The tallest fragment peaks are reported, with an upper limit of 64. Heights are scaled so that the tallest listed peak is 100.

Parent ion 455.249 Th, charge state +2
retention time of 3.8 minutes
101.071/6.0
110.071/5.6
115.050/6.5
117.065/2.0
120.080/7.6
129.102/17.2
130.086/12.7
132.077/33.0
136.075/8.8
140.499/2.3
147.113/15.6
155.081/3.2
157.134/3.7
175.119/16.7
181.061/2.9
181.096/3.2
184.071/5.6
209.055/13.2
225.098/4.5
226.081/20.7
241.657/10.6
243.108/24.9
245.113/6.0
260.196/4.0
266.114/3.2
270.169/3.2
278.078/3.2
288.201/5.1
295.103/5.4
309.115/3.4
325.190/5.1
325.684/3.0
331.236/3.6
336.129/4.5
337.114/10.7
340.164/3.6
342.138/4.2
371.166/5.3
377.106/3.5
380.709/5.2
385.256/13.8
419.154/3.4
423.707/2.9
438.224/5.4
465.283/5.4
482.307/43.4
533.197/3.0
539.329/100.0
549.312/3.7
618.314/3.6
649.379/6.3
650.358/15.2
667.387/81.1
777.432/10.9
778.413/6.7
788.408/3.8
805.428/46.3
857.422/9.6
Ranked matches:
1. NQQGPPLR (99%)
Explained intensity: 55%
Bond coverage: 6 of 7
Peak annotations:
| m/z | ion |
|---|---|
| 101.071 | Q immonium |
| 155.081 | internal GP |
| 175.119 | y1 |
| 225.098 | b2-H2O |
| 226.081 | b2-NH3 |
| 241.657 | y4²⁺ |
| 243.108 | b2 |
| 270.169 | y5²⁺ |
| 288.201 | y2 |
| 325.684 | y6-NH3²⁺ |
| 371.166 | b3 |
| 385.256 | y3 |
| 465.283 | y4-NH3 |
| 482.307 | y4 |
| 539.329 | y5 |
| 650.358 | y6-NH3 |
| 667.387 | y6 |
| 778.413 | y7-NH3 |

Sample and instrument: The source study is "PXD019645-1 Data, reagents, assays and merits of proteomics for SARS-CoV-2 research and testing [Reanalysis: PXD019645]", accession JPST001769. Cell line proteomes, likely fractionated for deep coverage and in part stable isotope labelled; LC-MS/MS on Orbitrap Fusion Lumos; reprocessed with MaxQuant. Enzymatic digestion was performed using trypsin. The instrument used was Orbitrap Fusion Lumos.